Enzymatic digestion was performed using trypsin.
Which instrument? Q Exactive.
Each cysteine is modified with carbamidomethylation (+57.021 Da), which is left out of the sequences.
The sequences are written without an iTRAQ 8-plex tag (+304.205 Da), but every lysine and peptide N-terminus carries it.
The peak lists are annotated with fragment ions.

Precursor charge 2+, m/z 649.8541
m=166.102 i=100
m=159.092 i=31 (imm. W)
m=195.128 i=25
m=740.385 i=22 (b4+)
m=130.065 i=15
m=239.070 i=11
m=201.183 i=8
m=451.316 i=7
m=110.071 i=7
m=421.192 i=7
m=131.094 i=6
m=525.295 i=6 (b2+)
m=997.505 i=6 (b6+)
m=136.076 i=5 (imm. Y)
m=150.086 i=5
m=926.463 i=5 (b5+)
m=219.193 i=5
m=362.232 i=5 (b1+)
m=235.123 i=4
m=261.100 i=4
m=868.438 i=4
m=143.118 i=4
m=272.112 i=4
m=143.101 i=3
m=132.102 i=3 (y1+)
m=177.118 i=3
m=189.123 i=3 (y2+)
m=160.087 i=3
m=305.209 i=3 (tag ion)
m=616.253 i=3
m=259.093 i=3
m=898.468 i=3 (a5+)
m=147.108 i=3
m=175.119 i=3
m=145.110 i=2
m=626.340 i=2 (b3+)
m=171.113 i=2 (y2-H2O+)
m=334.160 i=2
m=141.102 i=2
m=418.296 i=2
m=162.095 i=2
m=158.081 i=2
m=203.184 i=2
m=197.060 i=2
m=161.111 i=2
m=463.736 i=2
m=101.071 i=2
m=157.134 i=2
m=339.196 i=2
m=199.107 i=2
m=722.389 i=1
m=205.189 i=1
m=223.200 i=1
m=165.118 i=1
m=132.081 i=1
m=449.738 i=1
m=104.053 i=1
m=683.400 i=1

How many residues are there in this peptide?
9 amino acid residues.

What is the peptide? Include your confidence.
1) GYTNWAIGL 99%

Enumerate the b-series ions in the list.
b1, b2, b3, b4, b5 and b6.